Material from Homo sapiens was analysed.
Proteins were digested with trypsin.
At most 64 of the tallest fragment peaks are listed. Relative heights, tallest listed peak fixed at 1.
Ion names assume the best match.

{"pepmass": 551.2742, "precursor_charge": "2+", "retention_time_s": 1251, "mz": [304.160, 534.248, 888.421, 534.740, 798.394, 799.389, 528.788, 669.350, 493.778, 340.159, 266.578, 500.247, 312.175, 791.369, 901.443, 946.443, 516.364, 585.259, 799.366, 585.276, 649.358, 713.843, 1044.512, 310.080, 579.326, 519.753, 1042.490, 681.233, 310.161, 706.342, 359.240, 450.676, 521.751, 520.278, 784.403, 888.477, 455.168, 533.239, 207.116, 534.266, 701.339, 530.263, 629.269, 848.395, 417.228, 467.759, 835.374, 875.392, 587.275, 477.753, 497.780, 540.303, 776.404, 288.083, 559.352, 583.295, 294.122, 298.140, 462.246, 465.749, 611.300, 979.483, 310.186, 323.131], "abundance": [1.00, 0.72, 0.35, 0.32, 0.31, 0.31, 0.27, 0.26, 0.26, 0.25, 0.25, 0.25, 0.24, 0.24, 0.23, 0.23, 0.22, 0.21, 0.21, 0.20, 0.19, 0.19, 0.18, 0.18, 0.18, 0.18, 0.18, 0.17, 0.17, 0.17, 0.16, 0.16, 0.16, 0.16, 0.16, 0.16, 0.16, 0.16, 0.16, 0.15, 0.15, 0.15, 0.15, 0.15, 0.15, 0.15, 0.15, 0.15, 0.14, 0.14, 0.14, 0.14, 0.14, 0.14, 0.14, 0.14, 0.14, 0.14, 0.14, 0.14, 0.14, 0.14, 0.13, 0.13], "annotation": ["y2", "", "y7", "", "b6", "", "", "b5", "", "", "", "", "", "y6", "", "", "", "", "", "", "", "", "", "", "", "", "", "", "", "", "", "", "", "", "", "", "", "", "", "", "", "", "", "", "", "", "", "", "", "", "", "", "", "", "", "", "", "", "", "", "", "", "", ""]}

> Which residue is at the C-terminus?
It is arginine (R).

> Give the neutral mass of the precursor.
The value is 1100.534 Da, the product of (m/z − 1.00728) and 2.

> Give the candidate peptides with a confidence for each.
[Carbamidomethyl]-RPTWAEER
Probability correct: 0.85
Other candidates: something unlisted - 0.15